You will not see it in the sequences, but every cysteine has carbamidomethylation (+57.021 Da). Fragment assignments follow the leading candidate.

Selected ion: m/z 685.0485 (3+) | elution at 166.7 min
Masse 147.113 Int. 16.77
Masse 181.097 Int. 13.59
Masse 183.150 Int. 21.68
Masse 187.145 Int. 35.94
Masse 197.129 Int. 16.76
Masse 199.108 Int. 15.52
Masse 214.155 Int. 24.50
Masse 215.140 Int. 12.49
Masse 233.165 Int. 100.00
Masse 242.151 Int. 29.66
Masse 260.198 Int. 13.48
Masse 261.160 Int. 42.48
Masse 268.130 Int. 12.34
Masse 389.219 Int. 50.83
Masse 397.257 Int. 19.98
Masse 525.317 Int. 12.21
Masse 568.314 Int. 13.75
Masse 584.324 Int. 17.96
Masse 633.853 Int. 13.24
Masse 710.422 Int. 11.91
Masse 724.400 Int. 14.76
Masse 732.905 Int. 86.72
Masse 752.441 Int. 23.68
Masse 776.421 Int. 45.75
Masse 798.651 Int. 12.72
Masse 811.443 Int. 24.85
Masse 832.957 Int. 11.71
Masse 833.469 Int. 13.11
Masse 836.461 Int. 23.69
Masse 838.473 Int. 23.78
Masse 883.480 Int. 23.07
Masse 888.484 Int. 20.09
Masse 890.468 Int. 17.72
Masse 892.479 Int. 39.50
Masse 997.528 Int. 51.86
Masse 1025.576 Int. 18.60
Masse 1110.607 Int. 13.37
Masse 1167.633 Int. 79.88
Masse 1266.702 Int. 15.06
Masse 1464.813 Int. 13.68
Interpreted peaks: 233.165 [a2], 732.905 [y13^2], 1167.633 [y10], 997.528 [y8], 389.219 [b3], 776.421 [y14^2], 261.160 [b2], 242.151 [int. LQ], 214.155 [int. LQ-28], 752.441 [y6], 883.480 [y7], 397.257 [y3], 584.324 [y10^2], 147.113 [y1], 199.108 [int. PT], 1266.702 [y11], 1464.813 [y13], 181.097 [int. PT-18], 260.198 [y2], 1110.607 [y9], 633.853 [y11^2], 525.317 [y4], 832.957 [y15^2]
Peptide candidates: {"FLQISPTVGINMNLQHLK": "99%"}
Modified residues: none | Monoisotopic mass: 2052.1190 Da | Explained intensity: 69% | Bond coverage: 14 of 17 | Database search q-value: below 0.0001 | Protein: Solute carrier family 22 (organic cation transporter), member 26 (Slc22a26, Q91WJ2)

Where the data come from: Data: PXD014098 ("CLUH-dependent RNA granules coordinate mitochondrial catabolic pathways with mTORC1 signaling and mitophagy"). This one is from Mus musculus. Experimental condition: material: primary hepatocytes; genotype: liver-specific Cluh knockout. Digestion enzyme: trypsin. How were the spectra acquired? On Q Exactive, using HCD.